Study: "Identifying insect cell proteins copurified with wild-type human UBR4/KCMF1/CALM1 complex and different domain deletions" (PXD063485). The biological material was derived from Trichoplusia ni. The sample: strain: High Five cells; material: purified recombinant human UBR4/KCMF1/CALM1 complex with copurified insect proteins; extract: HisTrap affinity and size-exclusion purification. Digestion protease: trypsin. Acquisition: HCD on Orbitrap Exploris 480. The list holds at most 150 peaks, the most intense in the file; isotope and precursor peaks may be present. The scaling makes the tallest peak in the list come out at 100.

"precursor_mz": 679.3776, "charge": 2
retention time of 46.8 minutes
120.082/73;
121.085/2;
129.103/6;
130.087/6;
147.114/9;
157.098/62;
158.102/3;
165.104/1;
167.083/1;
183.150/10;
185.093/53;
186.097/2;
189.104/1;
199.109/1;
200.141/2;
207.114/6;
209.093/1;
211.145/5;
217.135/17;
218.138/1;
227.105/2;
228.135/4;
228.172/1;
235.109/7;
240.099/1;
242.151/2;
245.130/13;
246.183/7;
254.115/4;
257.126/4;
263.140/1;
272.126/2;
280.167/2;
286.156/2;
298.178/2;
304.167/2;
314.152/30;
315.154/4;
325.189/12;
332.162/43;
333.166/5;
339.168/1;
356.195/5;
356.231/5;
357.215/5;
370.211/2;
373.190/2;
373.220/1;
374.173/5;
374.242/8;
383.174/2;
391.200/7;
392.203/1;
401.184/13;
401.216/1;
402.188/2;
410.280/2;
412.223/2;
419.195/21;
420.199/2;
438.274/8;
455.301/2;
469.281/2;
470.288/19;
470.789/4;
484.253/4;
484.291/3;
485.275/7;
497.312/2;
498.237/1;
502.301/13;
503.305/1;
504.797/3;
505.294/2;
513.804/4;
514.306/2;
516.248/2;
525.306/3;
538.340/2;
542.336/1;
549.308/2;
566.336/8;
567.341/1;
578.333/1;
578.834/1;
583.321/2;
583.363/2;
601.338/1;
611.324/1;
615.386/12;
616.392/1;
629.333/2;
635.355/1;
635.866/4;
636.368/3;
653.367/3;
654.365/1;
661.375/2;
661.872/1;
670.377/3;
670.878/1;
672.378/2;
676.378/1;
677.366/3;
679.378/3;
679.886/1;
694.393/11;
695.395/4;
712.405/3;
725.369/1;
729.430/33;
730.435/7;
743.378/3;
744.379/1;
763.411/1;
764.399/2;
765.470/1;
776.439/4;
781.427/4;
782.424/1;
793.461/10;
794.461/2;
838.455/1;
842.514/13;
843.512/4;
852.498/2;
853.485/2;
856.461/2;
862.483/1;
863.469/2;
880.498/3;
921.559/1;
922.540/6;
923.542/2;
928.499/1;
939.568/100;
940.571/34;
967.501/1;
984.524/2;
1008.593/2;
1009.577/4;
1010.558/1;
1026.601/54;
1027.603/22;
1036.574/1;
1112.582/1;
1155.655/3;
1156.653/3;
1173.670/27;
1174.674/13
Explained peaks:
y1 +K: 147.114
y2 +V: 246.183
y3 +Q: 374.242
y4 +Q: 502.301
y5 +L: 615.386
y6 +N: 729.430
y7 +I: 842.514
y8 +P: 939.568
y8++: 470.288
y9 +S: 1026.601
y9++: 513.804
y10 +F: 1173.670
y11++ +P: 635.866
b2 +SP: 185.093
b3 +F: 332.162
b4 +S: 419.195
b5 +P: 516.248
b6 +I: 629.333
b7 +N: 743.378
b8 +L: 856.461
b9 +Q: 984.524
b10 +Q: 1112.582
y1-H2O: 129.103
y1-NH3: 130.087
y2-H2O: 228.172
y3-H2O: 356.231
y3-NH3: 357.215
y4-H2O: 484.291
y4-NH3: 485.275
y6-NH3: 712.405
y8-NH3: 922.540
y9-H2O: 1008.593
y9-NH3: 1009.577
y9-H2O++: 504.797
y10-H2O: 1155.655
y10-H2O++: 578.333
b2-H2O: 167.083
b3-H2O: 314.152
b4-H2O: 401.184
b5-H2O: 498.237
b6-H2O: 611.324
b7-H2O: 725.369
b8-H2O: 838.455
b9-NH3: 967.501
a2: 157.098
a3: 304.167
a4: 391.200
a6: 601.338
prec-H2O++: 670.377
prec++: 679.378
int(PI-CO): 183.150
int(IN-CO): 200.141
int(FS-CO): 207.114
int(PI): 211.145
int(PF-CO): 217.135
int(IN): 228.135
int(FS): 235.109
int(LQ): 242.151
int(PF): 245.130
int(QQ): 257.126
int(SPI-H2O): 280.167
int(SPI): 298.178
int(PIN): 325.189
int(NLQ): 356.195
int(LQQ): 370.211
int(SPIN): 412.223
int(PINL): 438.274
int(INLQ): 469.281
int(NLQQ): 484.253
int(PINLQ): 566.336
int(PINLQQ): 694.393
immonium F: 120.082
immonium F iso1: 121.085
a2 iso1: 158.102
b2 iso1: 186.097
int(PF-CO) iso1: 218.138
b3-H2O iso1: 315.154
b3 iso1: 333.166
a4 iso1: 392.203
b4-H2O iso1: 402.188
b4 iso1: 420.199
y8++ iso1: 470.789
y4 iso1: 503.305
y9-H2O++ iso1: 505.294
y9++ iso1: 514.306
int(PINLQ) iso1: 567.341
y10-H2O++ iso1: 578.834
y5 iso1: 616.392
y11++ iso1: 636.368
prec-H2O++ iso1: 670.878
prec++ iso1: 679.886
int(PINLQQ) iso1: 695.395
y6 iso1: 730.435
b7 iso1: 744.379
y7 iso1: 843.512
y8-NH3 iso1: 923.542
y8 iso1: 940.571
y9 iso1: 1027.603
y10-H2O iso1: 1156.653
y10 iso1: 1174.674
Call: SPFSPINLQQVK - near certain, 99%
PTMs: none; Chemical formula: C62H100N16O18; Intensity explained: 90%; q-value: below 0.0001; From protein: Metastasis-associated protein MTA3 (LOC113504993, A0A7E5WRR6); Residues: 557-568; Taxon: Trichoplusia ni; Neutral mass: 1356.741 Da